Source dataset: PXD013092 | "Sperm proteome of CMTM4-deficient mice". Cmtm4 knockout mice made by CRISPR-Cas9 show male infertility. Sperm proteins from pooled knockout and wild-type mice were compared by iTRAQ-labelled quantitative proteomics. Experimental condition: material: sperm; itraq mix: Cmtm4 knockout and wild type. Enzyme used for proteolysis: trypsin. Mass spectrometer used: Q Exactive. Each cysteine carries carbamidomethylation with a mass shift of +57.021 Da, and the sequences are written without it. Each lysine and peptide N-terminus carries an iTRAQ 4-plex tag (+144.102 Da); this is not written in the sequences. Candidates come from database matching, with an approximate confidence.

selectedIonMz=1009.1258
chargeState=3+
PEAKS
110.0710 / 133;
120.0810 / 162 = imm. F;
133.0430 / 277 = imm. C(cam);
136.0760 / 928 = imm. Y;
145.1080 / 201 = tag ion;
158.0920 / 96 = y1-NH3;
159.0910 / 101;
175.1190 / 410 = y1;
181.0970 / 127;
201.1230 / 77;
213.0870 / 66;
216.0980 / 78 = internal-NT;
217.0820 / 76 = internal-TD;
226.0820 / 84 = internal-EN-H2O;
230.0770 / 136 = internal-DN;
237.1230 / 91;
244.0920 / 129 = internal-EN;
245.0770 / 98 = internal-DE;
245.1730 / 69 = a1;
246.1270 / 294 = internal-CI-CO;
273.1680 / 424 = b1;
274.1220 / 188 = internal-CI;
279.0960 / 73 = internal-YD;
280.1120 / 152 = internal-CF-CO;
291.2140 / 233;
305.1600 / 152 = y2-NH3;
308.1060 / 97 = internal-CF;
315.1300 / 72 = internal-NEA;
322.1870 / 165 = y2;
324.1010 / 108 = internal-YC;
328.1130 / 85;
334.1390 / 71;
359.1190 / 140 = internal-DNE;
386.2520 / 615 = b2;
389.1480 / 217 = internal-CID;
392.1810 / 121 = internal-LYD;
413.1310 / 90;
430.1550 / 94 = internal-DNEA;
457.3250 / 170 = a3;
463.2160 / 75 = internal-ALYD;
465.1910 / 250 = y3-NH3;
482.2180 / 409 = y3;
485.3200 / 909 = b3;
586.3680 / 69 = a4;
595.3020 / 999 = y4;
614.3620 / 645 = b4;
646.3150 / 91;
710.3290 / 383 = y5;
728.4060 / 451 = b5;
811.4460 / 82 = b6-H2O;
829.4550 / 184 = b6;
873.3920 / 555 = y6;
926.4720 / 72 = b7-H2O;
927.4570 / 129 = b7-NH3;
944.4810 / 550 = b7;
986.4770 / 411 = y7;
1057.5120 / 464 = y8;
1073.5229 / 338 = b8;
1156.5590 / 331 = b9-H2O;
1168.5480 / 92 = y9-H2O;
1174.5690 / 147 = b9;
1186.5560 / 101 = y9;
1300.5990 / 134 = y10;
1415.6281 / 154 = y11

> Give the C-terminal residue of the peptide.
Arginine, i.e. R.

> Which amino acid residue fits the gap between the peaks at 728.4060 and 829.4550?
A gap of 101.0490 fits threonine (T), residue mass 101.0477.

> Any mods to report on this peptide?
No modification to report.

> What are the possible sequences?
QLVENTDETYCIDNEALYDICFR
Confidence in the match: 99%

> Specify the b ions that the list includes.
b1, b2, b3, b4, b5, b6, b7, b8 and b9.

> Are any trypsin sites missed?
Zero missed sites.

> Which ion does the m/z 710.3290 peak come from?
Peak m/z 710.3290 -> y5: the last 5 residues (DICFR), charge 1+.

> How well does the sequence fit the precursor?
Calculated m/z: 1009.1274; error: -1.6 ppm.